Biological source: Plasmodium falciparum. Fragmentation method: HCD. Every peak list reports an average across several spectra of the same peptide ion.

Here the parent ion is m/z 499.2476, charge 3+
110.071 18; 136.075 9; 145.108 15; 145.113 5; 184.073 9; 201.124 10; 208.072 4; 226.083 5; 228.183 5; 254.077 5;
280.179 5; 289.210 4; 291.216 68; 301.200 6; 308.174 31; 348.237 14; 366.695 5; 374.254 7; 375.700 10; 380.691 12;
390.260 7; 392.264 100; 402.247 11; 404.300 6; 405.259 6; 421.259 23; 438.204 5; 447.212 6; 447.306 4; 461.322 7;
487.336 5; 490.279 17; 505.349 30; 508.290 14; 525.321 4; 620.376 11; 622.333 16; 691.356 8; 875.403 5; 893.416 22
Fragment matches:
immonium Y: 136.075
cleaved tag: 145.108
int IS: 201.124
a1+: 280.179
y1+: 291.216
b1+: 308.174
y2-H2O+: 374.254
y2+: 392.264
b2+: 421.259
y3-H2O+: 487.336
b3-H2O+: 490.279
y3+: 505.349
b3+: 508.290
y4+: 620.376
b4+: 622.333
b5-H3PO4+: 691.356
b7-H3PO4+: 893.416
Assignment: [iTRAQ4plex]-YISNS[Phospho]SDLTK[iTRAQ4plex] - 55% / [iTRAQ4plex]-YISNSS[Phospho]DLTK[iTRAQ4plex] - 45%
Too few site-determining ions to place the modification firmly.